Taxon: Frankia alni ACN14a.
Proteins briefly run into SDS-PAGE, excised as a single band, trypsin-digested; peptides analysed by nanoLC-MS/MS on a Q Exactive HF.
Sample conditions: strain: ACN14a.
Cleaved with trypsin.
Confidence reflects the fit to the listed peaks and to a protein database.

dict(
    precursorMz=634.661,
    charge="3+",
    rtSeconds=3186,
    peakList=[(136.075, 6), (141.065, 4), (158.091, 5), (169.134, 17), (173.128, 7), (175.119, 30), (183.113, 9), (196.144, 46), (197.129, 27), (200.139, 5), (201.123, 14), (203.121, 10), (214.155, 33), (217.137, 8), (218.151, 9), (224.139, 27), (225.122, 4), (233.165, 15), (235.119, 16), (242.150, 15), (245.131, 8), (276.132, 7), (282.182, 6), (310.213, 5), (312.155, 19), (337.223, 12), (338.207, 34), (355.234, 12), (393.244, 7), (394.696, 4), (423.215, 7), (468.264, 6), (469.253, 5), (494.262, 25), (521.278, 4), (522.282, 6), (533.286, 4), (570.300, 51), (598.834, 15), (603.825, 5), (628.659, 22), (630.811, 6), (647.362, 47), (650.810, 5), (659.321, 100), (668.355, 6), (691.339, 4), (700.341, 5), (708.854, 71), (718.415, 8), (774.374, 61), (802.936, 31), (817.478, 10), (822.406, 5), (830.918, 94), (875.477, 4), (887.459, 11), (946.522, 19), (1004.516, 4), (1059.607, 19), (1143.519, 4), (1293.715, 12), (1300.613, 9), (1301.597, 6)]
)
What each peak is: y1 = 175.119 | y4 = 521.278 | y5 = 668.355 | y7 2+ = 494.262 | y10 2+ = 630.811 | y11 2+ = 659.321 | y12 2+ = 708.854 | y13 2+ = 774.374 | y14 2+ = 830.918 | y15 2+ = 887.459 | b2 = 242.150 | b3 = 355.234 | y1-NH3 = 158.091 | y11-NH3 = 1300.613 | y11-NH3 2+ = 650.810 | y12-NH3 2+ = 700.341 | y14-NH3 2+ = 822.406 | b2-H2O = 224.139 | b2-NH3 = 225.122 | b3-H2O = 337.223 | b3-NH3 = 338.207 | b4-H2O = 468.264 | b4-NH3 = 469.253 | a2 = 214.155 | precursor-H2O 3+ = 628.659 | int LM-CO = 217.137 | int LM = 245.131 | int FQ = 276.132 | imm(Y) = 136.075
Call: QLLMVGGTDRYFQFAR (0.99)
Chemical formula: C86H132N24O23S
Calculated monoisotopic mass: 1900.9618 Da
Intensity explained: 57%
Cleavages seen: 10 of 15
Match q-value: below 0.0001
Source protein: Aspartate--tRNA(Asp/Asn) ligase (aspS, Q0RRF5)
Protein's organism: Frankia alni
Observed mass: 1900.961 Da
Order not shown by the fragments: G7-D9, R10-Y11, Q13-A15
Probable second peptide in the scan: ISVPVDPHLEVTEIVTR [z=3] - b2 = 201.123 | y7 = 817.478 | y8 = 946.522 | y9 = 1059.607 | y11 = 1293.715